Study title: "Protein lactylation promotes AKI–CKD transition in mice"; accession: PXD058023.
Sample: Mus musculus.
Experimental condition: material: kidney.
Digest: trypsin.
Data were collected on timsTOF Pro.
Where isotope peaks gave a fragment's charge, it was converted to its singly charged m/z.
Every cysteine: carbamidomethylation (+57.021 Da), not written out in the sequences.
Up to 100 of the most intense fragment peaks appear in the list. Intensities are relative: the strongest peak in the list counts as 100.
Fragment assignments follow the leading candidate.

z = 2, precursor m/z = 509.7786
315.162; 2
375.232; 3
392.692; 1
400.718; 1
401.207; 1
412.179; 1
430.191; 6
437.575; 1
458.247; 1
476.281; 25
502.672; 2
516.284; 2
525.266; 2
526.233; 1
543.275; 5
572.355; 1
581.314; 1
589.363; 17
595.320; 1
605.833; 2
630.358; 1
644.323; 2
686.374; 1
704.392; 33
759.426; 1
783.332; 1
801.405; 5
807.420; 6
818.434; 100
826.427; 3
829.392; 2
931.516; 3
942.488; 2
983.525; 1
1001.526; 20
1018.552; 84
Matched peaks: y6 (818.434), precursor (1018.552), y5 (704.392), y3 (476.281), y4 (589.363), b4 (430.191), y6-NH3 (801.405), b5 (543.275), y7 (931.516), b7-H2O (826.427), y2 (375.232), b3 (315.162), b6 (644.323), b5-H2O (525.266), b4-H2O (412.179), y5-H2O (686.374), y6-NH3++ (401.207), y6-H2O++ (400.718)
Peptide call: SLNDITK[Lactyl]R
Conf.: favoured, 75%